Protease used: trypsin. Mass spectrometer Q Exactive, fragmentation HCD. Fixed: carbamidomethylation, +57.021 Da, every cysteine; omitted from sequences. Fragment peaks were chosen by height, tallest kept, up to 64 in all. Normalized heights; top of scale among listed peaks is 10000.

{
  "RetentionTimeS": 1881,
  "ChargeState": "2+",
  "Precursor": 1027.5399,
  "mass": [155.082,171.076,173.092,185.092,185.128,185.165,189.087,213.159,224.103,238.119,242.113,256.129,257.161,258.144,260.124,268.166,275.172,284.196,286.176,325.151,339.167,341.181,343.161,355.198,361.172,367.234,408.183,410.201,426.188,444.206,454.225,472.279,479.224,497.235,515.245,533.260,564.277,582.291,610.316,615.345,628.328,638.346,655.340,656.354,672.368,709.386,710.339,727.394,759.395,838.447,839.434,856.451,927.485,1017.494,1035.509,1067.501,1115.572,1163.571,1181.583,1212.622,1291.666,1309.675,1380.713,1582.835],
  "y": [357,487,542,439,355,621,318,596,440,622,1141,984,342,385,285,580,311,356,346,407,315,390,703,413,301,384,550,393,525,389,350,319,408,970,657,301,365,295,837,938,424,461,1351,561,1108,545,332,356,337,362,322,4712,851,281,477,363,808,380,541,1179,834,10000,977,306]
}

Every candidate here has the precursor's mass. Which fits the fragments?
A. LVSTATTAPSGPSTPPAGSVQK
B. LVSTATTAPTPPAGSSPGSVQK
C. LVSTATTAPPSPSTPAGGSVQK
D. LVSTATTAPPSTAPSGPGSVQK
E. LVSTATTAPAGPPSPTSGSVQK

Best fit: D
Matches (b and y ions) = 8 for A, 9 for B, 9 for C, 13 for D and 8 for E.

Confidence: very strong, 99%
Peak identities: int. GP at 155.08; int. ST-H2O at 171.08; int. TA at 173.09; int. PS at 185.09; a2+ at 185.17; int. ST at 189.09; b2+ at 213.16; int. PSG-H2O at 224.10; int. APS-H2O at 238.12; int. PSG at 242.11; int. APS at 256.13; y2-H2O+ at 257.16; y2-NH3+ at 258.14; int. STA at 260.12; y2+ at 275.17; int. PSGP at 339.17; int. PGSV at 341.18; int. STAT at 361.17; b5+ at 472.28; y6+ at 615.35; y14++ at 655.34; b7-H2O+ at 656.35; y7+ at 672.37; b8-H2O+ at 727.39; y8+ at 759.40; y9-H2O+ at 838.45; y9-NH3+ at 839.43; y9+ at 856.45; y10+ at 927.49; y12+ at 1115.57; y13+ at 1212.62; y14-H2O+ at 1291.67; y14+ at 1309.68; y15+ at 1380.71